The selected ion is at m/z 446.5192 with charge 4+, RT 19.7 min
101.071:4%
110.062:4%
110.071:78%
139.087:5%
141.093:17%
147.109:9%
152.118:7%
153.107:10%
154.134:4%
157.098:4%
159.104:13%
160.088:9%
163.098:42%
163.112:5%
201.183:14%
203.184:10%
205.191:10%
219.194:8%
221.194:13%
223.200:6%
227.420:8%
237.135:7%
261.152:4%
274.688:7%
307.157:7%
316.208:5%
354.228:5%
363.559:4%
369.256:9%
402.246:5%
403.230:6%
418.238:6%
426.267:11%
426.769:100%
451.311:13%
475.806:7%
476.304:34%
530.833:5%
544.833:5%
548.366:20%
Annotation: 451.311 [y1 +K[+304.2054]]; 548.366 [y2 +P]; 274.688 [y2^2]; 369.256 [b1^2 +[+304.2054]-K[+304.2054]]; 426.769 [b2^2 +D]; 476.304 [b3^2 +V]; 544.833 [b4^2 +H]; 363.559 [b4^3]; 110.071 [immonium H]
Top hit: [+304.2054]-K[+304.2054]DVHM[+15.9949]PK[+304.2054]
Reliability: 0.99
Modifications: an iTRAQ 8-plex tag on the N-terminus, an iTRAQ 8-plex tag on K1, oxidation on M5 and an iTRAQ 8-plex tag on K7 | Elemental formula: C58[13C]21H135N20[15N]3O20S | Calculated monoisotopic mass: 1782.0590 Da | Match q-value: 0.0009 | Measured neutral mass: 1782.048 Da | Order not shown by the fragments: none

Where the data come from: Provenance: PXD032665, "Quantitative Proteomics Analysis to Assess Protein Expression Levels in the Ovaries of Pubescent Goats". Sample source (organism): Capra hircus. Sample conditions: strain: Anhui white goat; material: ovary; itraq mix: prepubertal and pubertal ovaries. Proteolysis: trypsin. Data acquired on Q Exactive HF.